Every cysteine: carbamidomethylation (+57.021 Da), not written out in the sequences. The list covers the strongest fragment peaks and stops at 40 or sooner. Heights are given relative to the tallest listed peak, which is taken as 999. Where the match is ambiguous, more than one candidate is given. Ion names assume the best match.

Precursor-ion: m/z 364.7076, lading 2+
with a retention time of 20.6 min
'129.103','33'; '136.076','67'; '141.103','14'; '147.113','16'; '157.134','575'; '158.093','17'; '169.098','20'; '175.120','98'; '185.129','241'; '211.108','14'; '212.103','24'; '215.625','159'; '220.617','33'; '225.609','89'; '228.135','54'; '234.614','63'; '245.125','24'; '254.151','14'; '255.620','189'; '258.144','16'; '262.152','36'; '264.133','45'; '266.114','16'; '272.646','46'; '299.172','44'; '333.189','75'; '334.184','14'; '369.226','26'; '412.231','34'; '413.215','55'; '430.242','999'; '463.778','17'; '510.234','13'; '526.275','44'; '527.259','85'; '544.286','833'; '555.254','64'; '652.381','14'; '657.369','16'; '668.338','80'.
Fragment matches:
175.120	y1 +R
262.152	y2 +S
333.189	y3 +A
430.242	y4 +P
215.625	y4²⁺
544.286	y5 +N
272.646	y5²⁺
657.369	y6 +L
185.129	b2 +AL
299.172	b3 +N
158.093	y1-NH3
245.125	y2-NH3
412.231	y4-H2O
413.215	y4-NH3
526.275	y5-H2O
527.259	y5-NH3
264.133	y5-NH3²⁺
157.134	a2
141.103	int PA-CO
169.098	int PA
212.103	int NP
228.135	int LN
Peptide: ALNPASR [0.99]
PTMs: none | Matched intensity: 82% | Bonds covered: 6 of 6 | From protein: Muscarinic acetylcholine receptor M4 (CHRM4, P08173) | Protein positions: 332-338 | Protein's organism: Homo sapiens | Order taken from the database: none

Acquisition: Sample organism: Homo sapiens. The sample was digested using trypsin. The data were collected using HCD fragmentation.